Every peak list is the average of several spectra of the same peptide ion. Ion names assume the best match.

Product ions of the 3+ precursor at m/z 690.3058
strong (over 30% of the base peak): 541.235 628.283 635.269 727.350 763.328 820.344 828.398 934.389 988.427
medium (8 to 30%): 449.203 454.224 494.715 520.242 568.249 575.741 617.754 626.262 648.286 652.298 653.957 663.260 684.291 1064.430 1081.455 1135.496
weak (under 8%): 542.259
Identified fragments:
454.224 → y4
628.283 → y6 +SS
727.350 → y7 +V
828.398 → y8 +T
988.427 → y9 +C[+57.0215]
494.715 → y9^2+
1135.496 → y10 +F
568.249 → y10^2+
449.203 → b3 +RYE
520.242 → b4 +A
635.269 → b5 +D
763.328 → b6 +Q
820.344 → b7 +G
934.389 → b8 +N
1081.455 → b9 +F
541.235 → b9^2+
1064.430 → b9-17
663.260 → b11-17^2+
684.291 → precursor-18^3+
Putative peptide: RYEADQGNFC[+57.0215]TVSSGSYK
Estimated confidence: 99%
Other candidates: none
Modified residues: carbamidomethylation on C10 | Chemical formula: C87H129N25O32S | Share of listed intensity explained: 88% | Residues the ladder does not order: R1-E3, G15-K18

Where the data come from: Origin (species): Zea mays. The technique used to fragment the peptides was CID.